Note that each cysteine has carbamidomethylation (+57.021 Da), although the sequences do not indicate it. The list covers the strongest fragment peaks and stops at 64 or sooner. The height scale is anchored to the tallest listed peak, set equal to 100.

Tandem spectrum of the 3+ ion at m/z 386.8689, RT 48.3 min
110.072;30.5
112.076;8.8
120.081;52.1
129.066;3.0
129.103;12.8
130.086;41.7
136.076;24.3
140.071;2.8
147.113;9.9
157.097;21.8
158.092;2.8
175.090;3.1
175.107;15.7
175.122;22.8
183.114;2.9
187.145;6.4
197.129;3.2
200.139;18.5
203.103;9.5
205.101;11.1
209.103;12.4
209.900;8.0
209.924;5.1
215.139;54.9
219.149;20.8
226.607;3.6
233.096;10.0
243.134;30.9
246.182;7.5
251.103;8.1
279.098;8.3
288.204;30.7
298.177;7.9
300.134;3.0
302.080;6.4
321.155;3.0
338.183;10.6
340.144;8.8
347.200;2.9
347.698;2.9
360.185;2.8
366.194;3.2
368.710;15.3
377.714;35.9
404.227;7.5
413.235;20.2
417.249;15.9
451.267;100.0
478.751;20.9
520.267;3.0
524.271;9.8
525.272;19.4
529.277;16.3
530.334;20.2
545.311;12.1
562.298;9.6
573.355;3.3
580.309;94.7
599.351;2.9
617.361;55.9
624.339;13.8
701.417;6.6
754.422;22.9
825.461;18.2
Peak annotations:
ion	m/z
y_1 +R	175.122
y_2 +L	288.204
y_3 +E	417.249
y_4 +L	530.334
y_5 +S	617.361
y_6 +H	754.422
y_6 2+	377.714
y_7 +A	825.461
y_7 2+	413.235
y_8 2+ +M	478.751
y_9 2+ +T	529.277
b_2 +TT	203.103
y_1-NH3	158.092
y_5-H2O	599.351
y_6-H2O 2+	368.710
y_7-H2O 2+	404.227
y_9-H2O 2+	520.267
a_2	175.107
int. HSL	338.183
int. MAH	340.144
immonium H	110.072
Best candidate: TTMAHSLELR
Estimated probability: 99%
Modifications: none
Chemical formula: C48H83N15O16S
Monoisotopic mass: 1157.5863 Da
Bond coverage: 9 of 9
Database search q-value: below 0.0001
Observed mass: 1157.585 Da
Residues whose order the peaks leave open: none

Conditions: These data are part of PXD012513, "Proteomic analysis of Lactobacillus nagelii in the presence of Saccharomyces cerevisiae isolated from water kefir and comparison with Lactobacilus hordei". Sample conditions: organism: Liquorilactobacillus hordei; strain: TMW 1.1822; material: whole culture cells; treatment: none (single culture); time: 10 hour; medium: water kefir medium. The digestion used trypsin. Spectra from Q Exactive HF, fragmentation method HCD.